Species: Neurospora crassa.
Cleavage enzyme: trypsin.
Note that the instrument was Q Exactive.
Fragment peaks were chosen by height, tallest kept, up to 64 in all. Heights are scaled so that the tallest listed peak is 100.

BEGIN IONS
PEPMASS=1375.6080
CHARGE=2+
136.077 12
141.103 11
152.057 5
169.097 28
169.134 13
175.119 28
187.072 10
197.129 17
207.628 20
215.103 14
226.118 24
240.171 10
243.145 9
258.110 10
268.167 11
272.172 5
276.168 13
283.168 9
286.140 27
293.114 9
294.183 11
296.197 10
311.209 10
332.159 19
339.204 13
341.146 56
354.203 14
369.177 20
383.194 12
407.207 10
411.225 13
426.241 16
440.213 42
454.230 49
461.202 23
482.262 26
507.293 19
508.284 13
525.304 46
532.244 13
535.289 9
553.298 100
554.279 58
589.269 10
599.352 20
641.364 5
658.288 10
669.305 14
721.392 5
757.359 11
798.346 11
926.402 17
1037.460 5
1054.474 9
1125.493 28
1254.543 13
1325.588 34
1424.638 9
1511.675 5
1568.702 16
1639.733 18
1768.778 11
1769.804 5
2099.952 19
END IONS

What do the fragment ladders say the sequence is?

The uncharged mass of the precursor at m/z 1375.6080 (2+) is 2749.201 Da.

y series from the C-terminal end, starting value H2O + H+ (19.018):
y1 175.119: +156.101 = R
y2 276.168: +101.049 = T
y3 407.207: +131.039 = M
y4 554.279: +147.072 = F
y5 669.305: +115.026 = D
y6 798.346: +129.041 = E
y7 926.402: +128.056 = Q
y8 1054.474: +128.072 = Q
y9 1125.493: +71.019 = A
y10 1254.543: +129.050 = E
y11 1325.588: +71.045 = A
y12 1424.638: +99.050 = V
y13 1511.675: +87.037 = S
y14 1568.702: +57.027 = G
y15 1639.733: +71.031 = A
y16 1768.778: +129.045 = E
Delta mass, final y ion to intact peptide (MH+): 981.43 = residues left unassigned

Beginning at a proton (1.007), read the b ions from the N-terminus:
b2 215.103: +214.096 = perhaps D + V (order unknown)
b3 286.140: +71.037 = A

Joining the ladders at b 286.140 and y 1768.778: 696.30 = residues left unassigned

Putting the steps together: (214.096 Da)A(696.30 Da)EAGSVAEAQQEDFMTR. This is not a full sequence.

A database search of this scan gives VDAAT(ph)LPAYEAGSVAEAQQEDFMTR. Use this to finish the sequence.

214.096: VD, 214.095 by calculation
696.30: AT(ph)LPAY, 696.288 by calculation
Whole peptide: calculated 2749.194 Da, measured 2749.201.

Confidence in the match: near certain, 99%
Marked peaks: {"imm. Y": 136.077, "int(PA-CO)": 141.103, "int(PA)": 169.097, "y1": 175.119, "int(DA)": 187.072, "b2": 215.103, "int(QE)": 258.110, "y2": 276.168, "b3": 286.140, "int(YE)": 293.114, "int(PAY)": 332.159, "y3": 407.207, "b5-H3PO4": 440.213, "int(PAYE)": 461.202, "int(PAYEA)": 532.244, "b6-H3PO4": 553.298, "y4": 554.279, "y5": 669.305, "b8-H3PO4": 721.392, "y6": 798.346, "y7": 926.402, "y8": 1054.474, "y9": 1125.493, "y10": 1254.543, "y11": 1325.588, "y12": 1424.638, "y13": 1511.675, "y14": 1568.702, "y15": 1639.733, "y16": 1768.778, "y19": 2099.952}